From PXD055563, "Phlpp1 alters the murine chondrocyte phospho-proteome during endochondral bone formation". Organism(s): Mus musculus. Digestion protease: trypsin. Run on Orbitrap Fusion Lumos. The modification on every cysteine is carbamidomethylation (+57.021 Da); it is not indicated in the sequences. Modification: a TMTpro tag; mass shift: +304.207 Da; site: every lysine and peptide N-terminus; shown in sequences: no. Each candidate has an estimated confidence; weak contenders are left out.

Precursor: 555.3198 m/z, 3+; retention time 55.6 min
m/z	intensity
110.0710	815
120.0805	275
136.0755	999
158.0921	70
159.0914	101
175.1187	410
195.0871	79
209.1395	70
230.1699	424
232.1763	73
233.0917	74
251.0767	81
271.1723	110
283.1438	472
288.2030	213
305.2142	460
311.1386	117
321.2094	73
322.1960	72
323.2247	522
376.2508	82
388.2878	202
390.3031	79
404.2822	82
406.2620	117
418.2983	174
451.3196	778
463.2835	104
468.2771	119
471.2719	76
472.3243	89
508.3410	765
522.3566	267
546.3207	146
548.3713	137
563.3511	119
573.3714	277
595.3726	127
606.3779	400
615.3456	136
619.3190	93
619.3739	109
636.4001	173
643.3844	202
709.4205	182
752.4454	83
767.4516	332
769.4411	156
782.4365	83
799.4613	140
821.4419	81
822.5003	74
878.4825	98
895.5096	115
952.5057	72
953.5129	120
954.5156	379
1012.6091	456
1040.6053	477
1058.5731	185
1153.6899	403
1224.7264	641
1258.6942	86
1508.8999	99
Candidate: TTVYQGHTALLR
Conf.: very strong
Mods: only the fixed ones
Formula: C68[13C]7H123N19[15N]2O21
Intensity explained: 36%
Protein match: Inactive tyrosine-protein kinase 7 (Ptk7, Q8BKG3)
Position in protein: 593-604
Observed mass: 1662.938 Da
Annotated peaks:
- y1 +R, 175.1187
- y2 +L, 288.2030
- y4 +AL, 472.3243
- y5 +T, 573.3714
- y7 +GH, 767.4516
- y8 +Q, 895.5096
- y9 +Y, 1058.5731
- y11 +TV, 1258.6942
- b1 +T, 406.2620
- b3 +TV, 606.3779
- b4 +Y, 769.4411
- b6 +QG, 954.5156
- y1-NH3, 158.0921
- y8-NH3, 878.4825
- imm H, 110.0710
- imm Y, 136.0755
- whole tag, 305.2142